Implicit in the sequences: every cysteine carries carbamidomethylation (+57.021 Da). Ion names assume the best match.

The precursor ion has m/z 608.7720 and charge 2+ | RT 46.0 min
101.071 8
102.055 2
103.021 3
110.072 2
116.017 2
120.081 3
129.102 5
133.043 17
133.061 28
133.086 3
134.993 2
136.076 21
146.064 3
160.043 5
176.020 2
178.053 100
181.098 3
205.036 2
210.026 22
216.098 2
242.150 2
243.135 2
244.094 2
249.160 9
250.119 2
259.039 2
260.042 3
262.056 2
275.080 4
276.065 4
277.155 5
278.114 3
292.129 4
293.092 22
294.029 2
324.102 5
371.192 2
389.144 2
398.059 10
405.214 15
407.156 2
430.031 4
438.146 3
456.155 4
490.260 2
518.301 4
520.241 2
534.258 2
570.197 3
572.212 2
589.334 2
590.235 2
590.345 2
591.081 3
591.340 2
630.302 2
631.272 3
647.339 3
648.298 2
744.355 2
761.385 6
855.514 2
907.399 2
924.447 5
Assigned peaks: 133.061 [y1], 293.092 [y2], 136.076 [immonium Y], 133.043 [immonium C(cam)], 405.214 [b3], 249.160 [a2], 101.071 [immonium Q], 761.385 [b6], 277.155 [b2], 924.447 [b7], 276.065 [y2-NH3], 456.155 [y3], 518.301 [b4], 275.080 [y2-H2O], 647.339 [b5], 438.146 [y3-H2O], 570.197 [y4], 371.192 [internal-QLE], 744.355 [b6-NH3], 520.241 [internal-LENY], 102.055 [immonium E], 534.258 [internal-YQLE], 407.156 [internal-ENY], 389.144 [internal-ENY-H2O]
Peptide call: LYQLENYCN [high, 99%]
Mass error: +5.3 ppm | Bonds covered: 7 of 8 | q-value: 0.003 | Protein: Insulin (INS, P01308) | Species: Homo sapiens | Precursor neutral mass: 1215.529 Da | Order taken from the database: L1-Y2

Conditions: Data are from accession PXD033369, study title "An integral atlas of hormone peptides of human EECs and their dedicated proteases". Species: Homo sapiens. Human ileum-derived organoids with doxycycline-inducible NEUROG3 were differentiated into enteroendocrine cells to study prohormone processing. CRISPR-Cas9 knockouts of hormone-processing proteases (PCSK1, PCSK2, PCSK1/PCSK2, CPE, CPB1 and others) were compared with parental and wild-type sibling clones by peptidomics of intracellular lysates and stimulated secretomes, in technical triplicates. Recorded for this sample: genotype: wild type. Digestion enzyme: none used. Note that the instrument was Orbitrap Exploris 480.